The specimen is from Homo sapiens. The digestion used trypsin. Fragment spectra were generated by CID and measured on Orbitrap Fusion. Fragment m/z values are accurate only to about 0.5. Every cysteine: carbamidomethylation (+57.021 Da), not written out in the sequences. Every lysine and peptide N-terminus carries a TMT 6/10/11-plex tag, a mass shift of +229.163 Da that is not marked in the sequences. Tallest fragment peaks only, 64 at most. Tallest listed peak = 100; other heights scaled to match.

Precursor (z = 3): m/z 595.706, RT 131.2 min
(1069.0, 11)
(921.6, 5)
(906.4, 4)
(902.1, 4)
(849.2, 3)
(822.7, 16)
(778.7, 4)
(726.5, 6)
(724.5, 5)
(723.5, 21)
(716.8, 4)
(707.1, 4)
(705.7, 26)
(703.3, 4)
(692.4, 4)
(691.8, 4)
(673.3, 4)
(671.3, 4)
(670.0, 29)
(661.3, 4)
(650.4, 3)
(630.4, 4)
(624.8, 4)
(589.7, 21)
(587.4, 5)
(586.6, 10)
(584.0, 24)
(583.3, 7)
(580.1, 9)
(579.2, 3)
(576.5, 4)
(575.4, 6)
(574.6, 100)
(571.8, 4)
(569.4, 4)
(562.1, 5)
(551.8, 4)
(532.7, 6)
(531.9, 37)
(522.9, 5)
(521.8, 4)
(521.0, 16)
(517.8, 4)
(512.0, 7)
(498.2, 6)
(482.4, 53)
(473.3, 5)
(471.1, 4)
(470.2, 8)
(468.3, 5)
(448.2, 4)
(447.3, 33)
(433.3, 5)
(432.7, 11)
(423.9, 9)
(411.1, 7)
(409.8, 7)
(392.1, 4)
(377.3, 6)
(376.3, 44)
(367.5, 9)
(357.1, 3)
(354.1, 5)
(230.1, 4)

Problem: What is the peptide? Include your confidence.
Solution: LLGHTLVVEFAK
Reliability: 99%

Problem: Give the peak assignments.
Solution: 367.5 (b5-H2O++); 376.3 (y1+); 377.3 (y1+ 13C); 423.9 (b6-H2O++); 432.7 (b6++); 447.3 (y2+); 448.2 (y2+ 13C); 482.4 (b7++); 531.9 (b8++); 589.7 (precursor-H2O+++); 650.4 (b4+); 670.0 (b10++); 705.7 (b11++); 723.5 (y4+); 724.5 (y4+ 13C); 822.7 (y5+); 921.6 (y6+)

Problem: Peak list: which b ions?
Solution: b4, b6, b7, b8, b10 and b11.

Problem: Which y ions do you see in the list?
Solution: y1, y2, y4, y5 and y6.

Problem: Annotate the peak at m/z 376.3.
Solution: m/z 376.3, ion y1+, the last residue (K), charge 1+.

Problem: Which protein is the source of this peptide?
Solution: RNA-binding region-containing protein 3 (RNPC3, Q96LT9), residues 90 to 101.